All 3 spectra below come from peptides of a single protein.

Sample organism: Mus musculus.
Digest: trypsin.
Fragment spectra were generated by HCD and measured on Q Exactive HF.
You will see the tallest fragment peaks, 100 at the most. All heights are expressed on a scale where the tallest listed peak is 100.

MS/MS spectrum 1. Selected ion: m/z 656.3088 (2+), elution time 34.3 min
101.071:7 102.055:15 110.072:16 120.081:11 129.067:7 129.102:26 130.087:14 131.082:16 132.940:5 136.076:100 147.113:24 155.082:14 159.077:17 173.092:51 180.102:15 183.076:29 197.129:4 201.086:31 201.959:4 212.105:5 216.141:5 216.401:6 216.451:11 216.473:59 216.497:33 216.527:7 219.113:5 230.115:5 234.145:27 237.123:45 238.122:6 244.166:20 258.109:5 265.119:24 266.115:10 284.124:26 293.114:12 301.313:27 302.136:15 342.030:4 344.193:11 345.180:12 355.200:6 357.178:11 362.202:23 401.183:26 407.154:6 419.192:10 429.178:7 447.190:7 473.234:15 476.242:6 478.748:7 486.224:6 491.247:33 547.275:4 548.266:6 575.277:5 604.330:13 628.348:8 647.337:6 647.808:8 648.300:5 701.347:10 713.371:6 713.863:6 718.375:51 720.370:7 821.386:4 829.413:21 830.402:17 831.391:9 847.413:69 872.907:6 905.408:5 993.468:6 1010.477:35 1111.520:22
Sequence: EATYENLEQSK [99%]
Labelled peaks: 101.07 -> imm(Q) | 102.06 -> a_1+ | 129.10 -> y_1-H2O+ | 130.09 -> y_1-NH3+ | 136.08 -> imm(Y) | 147.11 -> y_1+ | 173.09 -> a_2+ | 183.08 -> b_2-H2O+ | 201.09 -> b_2+ | 230.12 -> int EQ-CO | 234.15 -> y_2+ | 237.12 -> int TY-CO | 258.11 -> int EQ | 265.12 -> int TY | 284.12 -> b_3-H2O+ | 293.11 -> int YE | 302.14 -> b_3+ | 344.19 -> y_3-H2O+ | 345.18 -> y_3-NH3+ | 357.18 -> int ENL | 362.20 -> y_3+ | 407.15 -> int YEN | 447.19 -> b_4-H2O+ | 473.23 -> y_4-H2O+ | 491.25 -> y_4+ | 604.33 -> y_5+ | 701.35 -> y_6-NH3+ | 718.38 -> y_6+ | 829.41 -> y_7-H2O+ | 847.41 -> y_7+ | 1010.48 -> y_8+ | 1111.52 -> y_9+

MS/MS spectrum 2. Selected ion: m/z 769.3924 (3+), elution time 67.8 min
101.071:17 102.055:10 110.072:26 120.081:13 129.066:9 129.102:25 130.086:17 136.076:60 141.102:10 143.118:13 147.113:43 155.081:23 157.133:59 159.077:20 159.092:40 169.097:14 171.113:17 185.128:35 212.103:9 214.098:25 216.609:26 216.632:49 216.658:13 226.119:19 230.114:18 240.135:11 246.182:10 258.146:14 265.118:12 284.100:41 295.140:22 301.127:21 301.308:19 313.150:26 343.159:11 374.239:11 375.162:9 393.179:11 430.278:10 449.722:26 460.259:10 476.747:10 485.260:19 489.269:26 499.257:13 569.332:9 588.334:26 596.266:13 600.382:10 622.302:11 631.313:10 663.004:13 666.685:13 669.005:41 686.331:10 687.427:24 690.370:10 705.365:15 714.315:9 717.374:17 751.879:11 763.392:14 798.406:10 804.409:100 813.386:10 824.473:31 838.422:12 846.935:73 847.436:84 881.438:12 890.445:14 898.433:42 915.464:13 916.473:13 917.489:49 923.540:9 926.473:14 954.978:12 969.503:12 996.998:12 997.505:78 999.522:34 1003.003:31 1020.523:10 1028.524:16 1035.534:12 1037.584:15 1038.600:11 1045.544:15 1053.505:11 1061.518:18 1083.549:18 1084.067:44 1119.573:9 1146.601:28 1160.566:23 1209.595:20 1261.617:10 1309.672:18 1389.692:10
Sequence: ALEGERNQVYTQLSEVDQVK [99%]
Labelled peaks: 101.07 -> imm(Q) | 102.06 -> imm(E) | 129.10 -> y_1-H2O+ | 130.09 -> y_1-NH3+ | 136.08 -> imm(Y) | 147.11 -> y_1+ | 157.13 -> a_2+ | 185.13 -> b_2+ | 246.18 -> y_2+ | 343.16 -> int VDQ | 374.24 -> y_3+ | 393.18 -> int YTQ | 449.72 -> b_8++ | 489.27 -> y_4+ | 499.26 -> b_9++ | 588.33 -> y_5+ | 622.30 -> b_11-H2O++ | 631.31 -> b_11++ | 686.33 -> b_12-H2O++ | 717.37 -> y_6+ | 751.88 -> b_13++ | 763.39 -> precursor-H2O+++ | 804.41 -> y_7+ | 898.43 -> b_8+ | 917.49 -> y_8+ | 997.00 -> y_17++ | 997.51 -> b_9+ | 1028.52 -> y_9-NH3+ | 1045.54 -> y_9+ | 1061.52 -> y_18++ | 1146.60 -> y_10+ | 1160.57 -> b_10+ | 1261.62 -> b_11+ | 1309.67 -> y_11+ | 1389.69 -> b_12+

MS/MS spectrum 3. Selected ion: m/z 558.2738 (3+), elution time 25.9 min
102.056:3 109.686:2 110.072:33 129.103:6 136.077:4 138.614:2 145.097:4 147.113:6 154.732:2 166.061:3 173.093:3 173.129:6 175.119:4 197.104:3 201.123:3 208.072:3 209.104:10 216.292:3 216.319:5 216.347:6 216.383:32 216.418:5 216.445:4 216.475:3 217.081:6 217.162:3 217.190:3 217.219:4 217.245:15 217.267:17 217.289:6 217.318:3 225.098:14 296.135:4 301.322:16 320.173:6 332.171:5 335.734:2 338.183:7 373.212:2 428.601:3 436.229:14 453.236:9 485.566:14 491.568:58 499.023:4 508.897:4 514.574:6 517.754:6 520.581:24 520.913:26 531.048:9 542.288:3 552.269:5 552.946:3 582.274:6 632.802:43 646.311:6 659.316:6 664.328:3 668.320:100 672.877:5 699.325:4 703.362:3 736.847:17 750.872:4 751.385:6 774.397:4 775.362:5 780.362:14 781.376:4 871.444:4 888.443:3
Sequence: ISHATEELETCRQR [99%]
Labelled peaks: 102.06 -> imm(E) | 110.07 -> imm(H) | 145.10 -> int AT-CO | 173.09 -> int AT | 173.13 -> a_2+ | 175.12 -> y_1+ | 197.10 -> int SH-CO | 201.12 -> b_2+ | 209.10 -> int HA | 225.10 -> int SH | 296.14 -> int SHA | 320.17 -> b_3-H2O+ | 332.17 -> y_5++ | 338.18 -> b_3+ | 453.24 -> y_7++ | 491.57 -> y_12+++ | 517.75 -> y_8++ | 520.58 -> y_13+++ | 520.91 -> y_13+++ isotope | 552.27 -> precursor-H2O+++ | 582.27 -> y_9++ | 632.80 -> y_10++ | 646.31 -> y_5-NH3+ | 659.32 -> y_11-H2O++ | 668.32 -> y_11++ | 736.85 -> y_12++ | 775.36 -> y_6-NH3+ | 780.36 -> y_13++ | 888.44 -> y_7-NH3+

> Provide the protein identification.
Melanoma inhibitory activity protein 2 (Mia2, Q91ZV0).

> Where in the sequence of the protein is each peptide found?
EATYENLEQSK (725-735), ALEGERNQVYTQLSEVDQVK (923-942), ISHATEELETCRQR (1016-1029).

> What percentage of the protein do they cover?
Coverage by residue: 45 of 1396 (3%).